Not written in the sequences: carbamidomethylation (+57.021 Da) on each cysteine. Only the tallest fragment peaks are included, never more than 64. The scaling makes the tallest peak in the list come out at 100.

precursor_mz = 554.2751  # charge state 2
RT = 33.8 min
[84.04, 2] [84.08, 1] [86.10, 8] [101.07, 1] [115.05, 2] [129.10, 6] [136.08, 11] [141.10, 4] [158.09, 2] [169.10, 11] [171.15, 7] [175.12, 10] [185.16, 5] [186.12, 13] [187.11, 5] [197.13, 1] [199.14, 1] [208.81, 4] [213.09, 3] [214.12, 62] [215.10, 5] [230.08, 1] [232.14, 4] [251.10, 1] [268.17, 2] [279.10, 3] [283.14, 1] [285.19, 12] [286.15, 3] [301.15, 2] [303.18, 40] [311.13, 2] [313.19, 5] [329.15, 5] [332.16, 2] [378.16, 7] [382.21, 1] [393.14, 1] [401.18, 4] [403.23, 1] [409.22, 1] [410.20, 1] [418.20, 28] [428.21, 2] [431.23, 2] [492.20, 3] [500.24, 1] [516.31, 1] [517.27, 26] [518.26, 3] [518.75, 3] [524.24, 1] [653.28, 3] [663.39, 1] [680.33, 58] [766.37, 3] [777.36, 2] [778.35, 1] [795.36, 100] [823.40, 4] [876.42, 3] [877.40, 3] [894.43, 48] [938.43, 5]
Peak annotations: y1 +R at 175.12; y2 +G at 232.14; y3 +A at 303.18; y4 +D at 418.20; y5 +V at 517.27; y6 +Y at 680.33; y7 +D at 795.36; y8 +V at 894.43; b2 +GG at 115.05; b3 +V at 214.12; b4 +V at 313.19; b5 +D at 428.21; y1-NH3 at 158.09; y3-NH3 at 286.15; y4-NH3 at 401.18; y6-NH3^2 at 332.16; y8-NH3 at 877.40; b5-H2O at 410.20; a3 at 186.12; a4 at 285.19; internal-VV-CO at 171.15; internal-VV at 199.14; internal-DY-CO at 251.10; internal-DY at 279.10; internal-VDY at 378.16; immonium Y at 136.08
Rank 1: GGVVDYVDAGR, probability 99%
Mods: none | Formula: C47H74N14O17 | Theoretical neutral mass: 1106.5356 Da | Intensity explained: 81% | Backbone bonds with an ion: 9 of 10 | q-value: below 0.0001 | Neutral mass: 1106.536 Da | Residues the ladder does not order: none

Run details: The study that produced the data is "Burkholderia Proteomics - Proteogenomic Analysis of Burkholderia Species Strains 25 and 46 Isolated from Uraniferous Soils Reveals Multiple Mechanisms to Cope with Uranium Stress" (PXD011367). The sample was taken from Burkholderia sp. H5.7(2011). Cleaved with trypsin. What were the spectra measured on? Q Exactive.